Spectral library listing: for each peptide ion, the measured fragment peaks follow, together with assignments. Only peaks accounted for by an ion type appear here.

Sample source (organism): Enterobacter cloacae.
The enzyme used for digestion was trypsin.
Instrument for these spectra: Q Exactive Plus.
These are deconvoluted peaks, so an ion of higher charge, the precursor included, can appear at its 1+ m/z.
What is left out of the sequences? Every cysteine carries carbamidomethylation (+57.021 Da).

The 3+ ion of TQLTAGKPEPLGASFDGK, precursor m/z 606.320
129.10 = 554 "y1-H2O+"
147.11 = 107 "y1+"
186.12 = 410 "y2-H2O+"
187.14 = 74 "LT-CO internal"
197.13 = 149 "LT-H2O internal"
199.11 = 76 "PE-CO internal"
204.13 = 206 "y2+"
212.10 = 73 "b2-H2O+"
215.14 = 119 "LT internal"
227.10 = 93 "PE internal"
230.11 = 750 "b2+"
257.16 = 106 "AGK internal"
268.17 = 88 "PLG internal"
343.20 = 138 "b3+"
553.27 = 125 "y5+"
681.32 = 294 "y7+"
891.46 = 607 "y9+"
1099.54 = 107 "y11-H2O+"
1117.55 = 999 "y11+"
1373.71 = 149 "y14+"
1474.76 = 265 "y15+"
1587.84 = 387 "y16+"
Confidence: very high